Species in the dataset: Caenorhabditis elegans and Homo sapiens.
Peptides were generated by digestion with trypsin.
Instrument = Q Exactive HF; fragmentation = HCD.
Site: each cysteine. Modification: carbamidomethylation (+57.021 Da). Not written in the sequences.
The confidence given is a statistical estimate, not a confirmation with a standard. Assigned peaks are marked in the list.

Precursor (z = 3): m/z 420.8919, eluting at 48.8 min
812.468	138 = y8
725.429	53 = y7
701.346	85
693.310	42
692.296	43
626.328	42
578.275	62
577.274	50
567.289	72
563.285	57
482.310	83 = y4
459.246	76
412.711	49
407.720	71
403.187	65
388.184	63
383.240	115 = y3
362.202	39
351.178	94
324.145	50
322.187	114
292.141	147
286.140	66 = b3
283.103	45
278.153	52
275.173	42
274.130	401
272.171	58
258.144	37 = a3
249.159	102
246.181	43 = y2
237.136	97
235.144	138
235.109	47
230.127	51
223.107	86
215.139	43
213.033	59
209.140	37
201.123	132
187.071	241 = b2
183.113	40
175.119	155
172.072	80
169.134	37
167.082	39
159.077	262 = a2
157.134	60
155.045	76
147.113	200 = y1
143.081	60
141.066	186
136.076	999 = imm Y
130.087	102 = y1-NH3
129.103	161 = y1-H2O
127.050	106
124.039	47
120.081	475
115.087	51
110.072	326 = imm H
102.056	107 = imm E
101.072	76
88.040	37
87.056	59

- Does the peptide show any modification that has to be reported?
  No, nothing to report.

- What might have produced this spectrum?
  {"GEVYSGSVVHVK": "99%"}

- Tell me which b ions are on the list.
  b2 and b3.

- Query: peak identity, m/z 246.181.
  Ion y2 is the peak at m/z 246.181: the last 2 residues (VK), charge 1+.

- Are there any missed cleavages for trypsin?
  No.

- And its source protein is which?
  Muscle M-line assembly protein unc-89 (unc-89, O01761, Caenorhabditis elegans), residues 5049 to 5060.